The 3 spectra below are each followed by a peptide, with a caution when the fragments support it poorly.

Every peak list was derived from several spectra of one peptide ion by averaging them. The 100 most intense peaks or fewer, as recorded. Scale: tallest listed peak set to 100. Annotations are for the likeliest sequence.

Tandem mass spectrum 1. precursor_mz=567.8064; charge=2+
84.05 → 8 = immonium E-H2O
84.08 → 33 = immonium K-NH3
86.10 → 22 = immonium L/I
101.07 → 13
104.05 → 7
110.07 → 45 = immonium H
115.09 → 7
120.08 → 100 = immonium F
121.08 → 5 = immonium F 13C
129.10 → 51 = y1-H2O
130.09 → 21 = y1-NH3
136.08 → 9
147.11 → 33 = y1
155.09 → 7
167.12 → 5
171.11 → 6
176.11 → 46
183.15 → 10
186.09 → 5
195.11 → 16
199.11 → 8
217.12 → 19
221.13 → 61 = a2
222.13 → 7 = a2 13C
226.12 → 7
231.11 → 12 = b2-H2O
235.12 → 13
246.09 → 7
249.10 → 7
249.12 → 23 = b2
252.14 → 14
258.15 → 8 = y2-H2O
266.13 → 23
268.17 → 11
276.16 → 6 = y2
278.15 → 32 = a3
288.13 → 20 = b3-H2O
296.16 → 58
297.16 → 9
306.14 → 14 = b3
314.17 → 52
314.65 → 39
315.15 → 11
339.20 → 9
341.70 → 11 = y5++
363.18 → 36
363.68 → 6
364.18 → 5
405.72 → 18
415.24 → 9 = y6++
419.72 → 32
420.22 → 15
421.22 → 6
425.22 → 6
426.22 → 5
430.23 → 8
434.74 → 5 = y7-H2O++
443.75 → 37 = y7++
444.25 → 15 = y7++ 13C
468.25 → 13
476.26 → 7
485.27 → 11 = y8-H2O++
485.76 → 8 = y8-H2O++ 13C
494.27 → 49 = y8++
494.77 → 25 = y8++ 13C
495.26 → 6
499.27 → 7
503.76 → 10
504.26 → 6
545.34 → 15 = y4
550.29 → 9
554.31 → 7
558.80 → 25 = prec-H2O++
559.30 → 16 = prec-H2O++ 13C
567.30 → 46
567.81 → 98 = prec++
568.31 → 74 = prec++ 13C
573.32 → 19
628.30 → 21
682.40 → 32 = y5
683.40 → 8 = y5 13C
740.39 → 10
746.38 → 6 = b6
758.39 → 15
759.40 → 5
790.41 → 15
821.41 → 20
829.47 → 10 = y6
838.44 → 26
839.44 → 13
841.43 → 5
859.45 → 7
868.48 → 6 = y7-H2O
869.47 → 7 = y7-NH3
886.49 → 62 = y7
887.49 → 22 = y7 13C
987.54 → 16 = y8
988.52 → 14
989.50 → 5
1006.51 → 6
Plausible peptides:
  FTGFHRLEK: 99%
Formula: C53H79N15O13; Bond coverage: 8 of 8

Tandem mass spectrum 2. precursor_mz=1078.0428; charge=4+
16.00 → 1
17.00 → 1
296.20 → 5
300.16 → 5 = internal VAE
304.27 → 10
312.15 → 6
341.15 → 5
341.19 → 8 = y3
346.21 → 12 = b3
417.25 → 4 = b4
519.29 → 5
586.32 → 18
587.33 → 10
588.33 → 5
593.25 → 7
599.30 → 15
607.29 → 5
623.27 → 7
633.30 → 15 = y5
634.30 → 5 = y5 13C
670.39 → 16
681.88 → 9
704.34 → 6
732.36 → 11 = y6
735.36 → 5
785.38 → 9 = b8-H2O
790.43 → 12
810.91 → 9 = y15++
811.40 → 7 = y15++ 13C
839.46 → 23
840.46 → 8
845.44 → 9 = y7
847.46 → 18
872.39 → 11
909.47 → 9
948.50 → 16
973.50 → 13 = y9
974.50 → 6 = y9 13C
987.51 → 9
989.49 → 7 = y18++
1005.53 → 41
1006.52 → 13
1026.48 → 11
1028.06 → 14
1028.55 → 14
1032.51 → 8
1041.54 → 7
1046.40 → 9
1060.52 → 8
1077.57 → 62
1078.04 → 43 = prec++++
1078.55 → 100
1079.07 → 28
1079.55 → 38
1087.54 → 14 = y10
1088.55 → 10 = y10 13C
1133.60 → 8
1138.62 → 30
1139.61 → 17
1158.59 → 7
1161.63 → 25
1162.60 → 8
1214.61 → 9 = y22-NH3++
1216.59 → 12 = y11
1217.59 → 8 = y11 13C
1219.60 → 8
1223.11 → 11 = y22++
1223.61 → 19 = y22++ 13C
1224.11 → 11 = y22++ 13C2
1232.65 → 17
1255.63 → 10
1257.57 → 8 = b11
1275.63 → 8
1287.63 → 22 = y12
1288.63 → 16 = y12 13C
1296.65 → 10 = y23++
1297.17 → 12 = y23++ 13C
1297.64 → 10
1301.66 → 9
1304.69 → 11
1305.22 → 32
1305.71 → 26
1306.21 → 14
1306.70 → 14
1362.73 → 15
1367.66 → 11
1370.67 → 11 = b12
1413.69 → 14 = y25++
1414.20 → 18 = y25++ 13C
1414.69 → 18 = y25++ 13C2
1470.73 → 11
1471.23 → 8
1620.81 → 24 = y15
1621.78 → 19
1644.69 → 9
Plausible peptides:
  FVVASGNQYYQLISFFPELKDEISFVAENGALVYEHGK: 90%
Formula: C202H294N46O59; Bond coverage: 17 of 37

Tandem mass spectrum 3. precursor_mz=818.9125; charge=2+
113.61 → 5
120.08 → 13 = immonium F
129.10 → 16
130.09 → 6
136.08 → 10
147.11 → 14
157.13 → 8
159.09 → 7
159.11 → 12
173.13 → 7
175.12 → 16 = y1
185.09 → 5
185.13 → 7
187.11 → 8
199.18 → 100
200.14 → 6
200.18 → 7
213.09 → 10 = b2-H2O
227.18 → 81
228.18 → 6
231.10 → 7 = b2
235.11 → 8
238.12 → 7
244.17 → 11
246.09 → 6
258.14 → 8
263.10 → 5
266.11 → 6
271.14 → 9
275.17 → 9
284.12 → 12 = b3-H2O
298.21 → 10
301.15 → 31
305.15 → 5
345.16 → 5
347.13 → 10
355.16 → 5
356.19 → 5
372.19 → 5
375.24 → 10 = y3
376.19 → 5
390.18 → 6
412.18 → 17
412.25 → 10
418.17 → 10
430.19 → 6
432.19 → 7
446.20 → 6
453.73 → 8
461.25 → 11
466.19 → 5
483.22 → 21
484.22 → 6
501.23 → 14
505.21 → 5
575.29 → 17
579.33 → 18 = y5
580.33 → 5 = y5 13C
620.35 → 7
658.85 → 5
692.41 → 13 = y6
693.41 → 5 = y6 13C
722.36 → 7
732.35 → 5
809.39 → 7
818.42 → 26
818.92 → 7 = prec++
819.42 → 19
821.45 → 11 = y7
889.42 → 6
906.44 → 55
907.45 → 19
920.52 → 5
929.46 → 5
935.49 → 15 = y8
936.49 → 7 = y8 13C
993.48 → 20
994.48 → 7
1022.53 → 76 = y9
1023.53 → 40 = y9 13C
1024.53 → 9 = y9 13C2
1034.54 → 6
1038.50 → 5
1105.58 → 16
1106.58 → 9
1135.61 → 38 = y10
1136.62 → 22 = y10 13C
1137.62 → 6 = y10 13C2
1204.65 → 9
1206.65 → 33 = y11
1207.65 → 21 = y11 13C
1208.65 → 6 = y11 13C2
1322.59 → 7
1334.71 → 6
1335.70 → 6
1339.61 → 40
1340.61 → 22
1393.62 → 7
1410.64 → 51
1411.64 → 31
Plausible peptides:
  ETAQ[Deamidated]AISNELGFTVR: 75%
  ETAQAISN[Deamidated]ELGFTVR: 20%
Positional isomers that this scan does not fully resolve.

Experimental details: The sample is from Escherichia coli. Precursor fragmentation: HCD.